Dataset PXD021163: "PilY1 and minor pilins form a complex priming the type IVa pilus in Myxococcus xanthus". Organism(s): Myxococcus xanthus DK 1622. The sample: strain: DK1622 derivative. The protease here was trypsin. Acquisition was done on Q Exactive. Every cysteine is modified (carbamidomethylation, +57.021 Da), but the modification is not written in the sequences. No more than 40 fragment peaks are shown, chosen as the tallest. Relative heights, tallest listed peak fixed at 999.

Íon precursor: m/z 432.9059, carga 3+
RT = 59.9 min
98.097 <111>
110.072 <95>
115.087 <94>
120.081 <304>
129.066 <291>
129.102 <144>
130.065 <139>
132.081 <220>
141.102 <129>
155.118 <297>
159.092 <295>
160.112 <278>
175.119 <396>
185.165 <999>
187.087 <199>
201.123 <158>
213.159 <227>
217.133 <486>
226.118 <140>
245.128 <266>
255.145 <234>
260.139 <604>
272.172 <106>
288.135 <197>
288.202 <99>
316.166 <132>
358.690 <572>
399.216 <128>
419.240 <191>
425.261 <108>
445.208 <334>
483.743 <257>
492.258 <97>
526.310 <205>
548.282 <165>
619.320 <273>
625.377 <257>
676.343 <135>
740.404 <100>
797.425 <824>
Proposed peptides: {"LVTWGDVTHLR": "99%"}
Modifications: none | Monoisotopic mass: 1295.6986 Da | Share of listed intensity explained: 51% | Bonds covered: 9 of 10 | Order not fixed by the main ion series: L1-V2
Fragment matches:
98.097 <111> = unassigned
110.072 <95> = imm H
115.087 <94> = unassigned
120.081 <304> = unassigned
129.066 <291> = unassigned
129.102 <144> = unassigned
130.065 <139> = unassigned
132.081 <220> = unassigned
141.102 <129> = unassigned
155.118 <297> = unassigned
159.092 <295> = imm W
160.112 <278> = unassigned
175.119 <396> = y1
185.165 <999> = a2
187.087 <199> = unassigned
201.123 <158> = int. VT
213.159 <227> = b2
217.133 <486> = unassigned
226.118 <140> = unassigned
245.128 <266> = unassigned
255.145 <234> = y4-17^2+
260.139 <604> = int. TW-28
272.172 <106> = unassigned
288.135 <197> = int. TW
288.202 <99> = y2
316.166 <132> = unassigned
358.690 <572> = unassigned
399.216 <128> = y7^2+
419.240 <191> = unassigned
425.261 <108> = y3
445.208 <334> = unassigned
483.743 <257> = y8-17^2+
492.258 <97> = y8^2+
526.310 <205> = y4
548.282 <165> = unassigned
619.320 <273> = unassigned
625.377 <257> = y5
676.343 <135> = unassigned
740.404 <100> = y6
797.425 <824> = y7